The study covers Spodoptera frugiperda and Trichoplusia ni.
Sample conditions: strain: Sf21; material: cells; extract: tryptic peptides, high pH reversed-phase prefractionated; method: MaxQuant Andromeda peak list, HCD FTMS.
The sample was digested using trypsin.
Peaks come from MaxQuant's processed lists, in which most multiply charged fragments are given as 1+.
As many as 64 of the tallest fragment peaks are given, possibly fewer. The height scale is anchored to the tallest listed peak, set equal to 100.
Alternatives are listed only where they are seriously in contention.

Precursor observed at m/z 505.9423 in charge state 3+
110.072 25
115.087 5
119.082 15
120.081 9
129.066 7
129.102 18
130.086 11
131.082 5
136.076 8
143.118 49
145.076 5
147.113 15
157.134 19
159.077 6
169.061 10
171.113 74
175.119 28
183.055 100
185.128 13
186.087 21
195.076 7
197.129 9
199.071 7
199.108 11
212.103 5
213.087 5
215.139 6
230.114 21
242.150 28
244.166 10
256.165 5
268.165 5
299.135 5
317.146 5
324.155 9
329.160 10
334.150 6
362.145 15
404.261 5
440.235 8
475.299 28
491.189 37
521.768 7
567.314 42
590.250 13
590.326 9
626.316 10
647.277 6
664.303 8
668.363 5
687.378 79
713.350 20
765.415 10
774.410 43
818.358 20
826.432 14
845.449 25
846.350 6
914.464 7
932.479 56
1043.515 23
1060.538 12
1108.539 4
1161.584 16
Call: VAALTQSASPDATKR
Probability: 99%
PTMs: none
Error: -0.1 ppm
Share of listed intensity explained: 56%
Cleavages seen: 12 of 14
Observed mass: 1514.805 Da
Stretches of unproven order: V1-A2, T13-K14
Identified fragments:
131.082  int. SA-CO
143.118  a2+
157.134  int. AL-CO
159.077  int. SA
171.113  b2+
175.119  y1+
185.128  int. AL
197.129  int. LT-H2O
212.103  int. TQ-H2O
213.087  int. PD
215.139  int. LT
230.114  int. TQ
242.150  b3+
256.165  int. AAL
299.135  int. TQS-H2O
317.146  int. TQS
404.261  y3+
475.299  y4+
521.768  y10-H2O++
567.314  b6-NH3+
590.326  y5+
687.378  y6+
774.410  y7+
845.449  y8+
914.464  y9-H2O+
932.479  y9+
1043.515  y10-NH3+
1060.538  y10+
1161.584  y11+